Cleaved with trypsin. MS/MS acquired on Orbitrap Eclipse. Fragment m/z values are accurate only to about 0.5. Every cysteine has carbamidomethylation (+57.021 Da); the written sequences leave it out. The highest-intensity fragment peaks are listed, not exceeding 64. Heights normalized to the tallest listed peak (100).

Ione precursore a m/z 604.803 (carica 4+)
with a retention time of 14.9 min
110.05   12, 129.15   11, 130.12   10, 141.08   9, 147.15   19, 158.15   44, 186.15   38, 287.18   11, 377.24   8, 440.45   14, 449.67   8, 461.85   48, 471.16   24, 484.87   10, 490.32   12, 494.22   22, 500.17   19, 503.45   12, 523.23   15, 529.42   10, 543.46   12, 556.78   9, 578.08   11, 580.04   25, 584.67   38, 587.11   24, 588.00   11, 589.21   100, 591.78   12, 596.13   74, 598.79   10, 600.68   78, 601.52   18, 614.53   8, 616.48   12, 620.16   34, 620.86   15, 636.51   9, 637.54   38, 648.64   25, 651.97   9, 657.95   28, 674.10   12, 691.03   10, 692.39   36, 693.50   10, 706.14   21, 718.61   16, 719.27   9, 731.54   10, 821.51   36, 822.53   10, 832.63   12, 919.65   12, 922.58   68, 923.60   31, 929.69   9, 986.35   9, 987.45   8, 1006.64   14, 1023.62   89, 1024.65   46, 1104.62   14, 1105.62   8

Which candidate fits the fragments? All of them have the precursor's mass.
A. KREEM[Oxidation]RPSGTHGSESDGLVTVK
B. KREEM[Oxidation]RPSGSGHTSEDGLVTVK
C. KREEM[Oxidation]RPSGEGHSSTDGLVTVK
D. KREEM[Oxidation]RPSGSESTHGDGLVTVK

Final answer: C, KREEM[Oxidation]RPSGEGHSSTDGLVTVK. Counting the matched b and y ions gives 14 for A, 13 for B, 19 for C and 13 for D.

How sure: firm, 99%
Interpreted peaks: 110.05 = immonium H, 129.15 = y1-H2O, 147.15 = y1, 471.16 = b12(3+), 500.17 = b13(3+), 543.46 = b4, 614.53 = b17-NH3(3+), 616.48 = y6, 620.16 = b17(3+), 637.54 = b11(2+), 657.95 = b18(3+), 706.14 = b12(2+), 731.54 = y7, 832.63 = y8, 919.65 = y9, 929.69 = b17(2+), 986.35 = b18(2+), 1006.64 = y10